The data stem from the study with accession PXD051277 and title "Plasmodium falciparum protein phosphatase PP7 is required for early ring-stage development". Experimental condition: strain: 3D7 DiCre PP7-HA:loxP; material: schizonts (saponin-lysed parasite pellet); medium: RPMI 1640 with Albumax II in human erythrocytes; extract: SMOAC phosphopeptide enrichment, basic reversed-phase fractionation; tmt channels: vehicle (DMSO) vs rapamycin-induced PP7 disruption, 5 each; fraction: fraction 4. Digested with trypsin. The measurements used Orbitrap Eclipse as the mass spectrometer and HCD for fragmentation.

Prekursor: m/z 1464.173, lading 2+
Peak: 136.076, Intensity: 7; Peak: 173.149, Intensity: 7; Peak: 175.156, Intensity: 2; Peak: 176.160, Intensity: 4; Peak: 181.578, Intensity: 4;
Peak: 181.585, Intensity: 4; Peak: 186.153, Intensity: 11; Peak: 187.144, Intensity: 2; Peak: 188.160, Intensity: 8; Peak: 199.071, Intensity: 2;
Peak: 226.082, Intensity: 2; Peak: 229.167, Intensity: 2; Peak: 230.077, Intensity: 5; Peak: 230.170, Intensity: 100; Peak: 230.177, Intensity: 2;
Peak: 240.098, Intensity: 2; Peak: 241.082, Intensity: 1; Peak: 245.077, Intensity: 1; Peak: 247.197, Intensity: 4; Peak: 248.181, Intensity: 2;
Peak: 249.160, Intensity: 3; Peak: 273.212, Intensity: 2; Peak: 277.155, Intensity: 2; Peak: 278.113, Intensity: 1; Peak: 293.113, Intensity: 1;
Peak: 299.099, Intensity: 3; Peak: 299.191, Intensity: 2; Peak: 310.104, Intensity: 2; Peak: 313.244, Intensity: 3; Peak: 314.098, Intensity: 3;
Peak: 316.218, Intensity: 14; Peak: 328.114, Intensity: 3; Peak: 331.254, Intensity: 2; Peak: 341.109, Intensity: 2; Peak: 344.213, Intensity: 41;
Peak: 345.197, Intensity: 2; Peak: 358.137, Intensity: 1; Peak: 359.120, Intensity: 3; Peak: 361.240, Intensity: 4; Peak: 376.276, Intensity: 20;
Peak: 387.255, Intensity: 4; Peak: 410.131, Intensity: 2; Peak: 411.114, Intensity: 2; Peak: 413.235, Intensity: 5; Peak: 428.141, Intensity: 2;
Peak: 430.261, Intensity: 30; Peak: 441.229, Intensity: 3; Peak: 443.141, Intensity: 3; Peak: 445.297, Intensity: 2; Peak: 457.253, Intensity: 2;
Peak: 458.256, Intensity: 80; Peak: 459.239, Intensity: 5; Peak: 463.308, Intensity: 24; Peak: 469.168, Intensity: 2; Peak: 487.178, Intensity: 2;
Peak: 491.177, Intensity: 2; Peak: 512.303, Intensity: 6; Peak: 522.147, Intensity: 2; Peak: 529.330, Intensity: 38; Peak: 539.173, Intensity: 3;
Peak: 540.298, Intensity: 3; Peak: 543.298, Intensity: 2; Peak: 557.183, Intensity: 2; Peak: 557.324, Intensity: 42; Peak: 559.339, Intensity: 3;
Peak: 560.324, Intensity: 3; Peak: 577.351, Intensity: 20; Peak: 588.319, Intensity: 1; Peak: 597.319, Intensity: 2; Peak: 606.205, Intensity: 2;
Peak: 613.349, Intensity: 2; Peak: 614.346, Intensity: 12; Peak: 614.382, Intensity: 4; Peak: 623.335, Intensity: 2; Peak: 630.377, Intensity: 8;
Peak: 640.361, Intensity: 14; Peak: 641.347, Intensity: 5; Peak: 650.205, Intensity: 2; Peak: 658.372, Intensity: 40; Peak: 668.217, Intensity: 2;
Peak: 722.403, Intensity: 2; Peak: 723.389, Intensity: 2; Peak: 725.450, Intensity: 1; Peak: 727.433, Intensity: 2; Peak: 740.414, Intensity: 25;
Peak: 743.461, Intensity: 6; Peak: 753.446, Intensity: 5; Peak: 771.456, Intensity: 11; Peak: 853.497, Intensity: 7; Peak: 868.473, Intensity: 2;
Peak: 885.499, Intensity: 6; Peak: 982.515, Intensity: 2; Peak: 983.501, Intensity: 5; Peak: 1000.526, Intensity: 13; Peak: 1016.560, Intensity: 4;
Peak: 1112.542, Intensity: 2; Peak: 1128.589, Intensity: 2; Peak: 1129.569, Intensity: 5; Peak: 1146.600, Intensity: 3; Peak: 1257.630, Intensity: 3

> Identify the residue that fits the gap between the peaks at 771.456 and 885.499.
Subtraction gives 114.043, which matches the residue mass of asparagine (N) (114.043).

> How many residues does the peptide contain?
It has 20 residues.

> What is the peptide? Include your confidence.
(tmt)-NNVTINDEQNDS(ph)EEYIYNSK(tmt) (good)

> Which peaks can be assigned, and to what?
136.08: imm. Y; 230.08: ND internal; 230.17: cleaved tag; 245.08: DE internal; 249.16: YI-28 internal; 277.16: YI internal; 278.11: YN internal; 293.11: EY internal; 316.22: a(1); 341.11: NDE-18 internal; 344.21: b(1); 358.14: QND internal; 359.12: NDE internal; 376.28: y(1); 430.26: a(2); 441.23: b(2)-17; 445.30: y(2)-18; 458.26: b(2); 463.31: y(2); 487.18: NDEQ internal; 529.33: a(3); 540.30: b(3)-17; 557.32: b(3); 559.34: y(3)-18; 560.32: y(3)-17; 577.35: y(3); 630.38: a(4); 640.36: b(4)-18; 641.35: b(4)-17; 658.37: b(4); 722.40: y(4)-18; 723.39: y(4)-17; 740.41: y(4); 743.46: a(5); 753.45: b(5)-18; 771.46: b(5); 853.50: y(5); 868.47: b(6)-17; 885.50: b(6); 982.52: b(7)-18; 983.50: b(7)-17; 1000.53: b(7); 1016.56: y(6); 1112.54: b(8)-17; 1129.57: b(8); 1257.63: b(9)

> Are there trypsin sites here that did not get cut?
The peptide contains none.

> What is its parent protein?
Regulator of chromosome condensation-PP1-interacting protein (PF3D7_0919900, Q8I2V4), residues 813 to 832.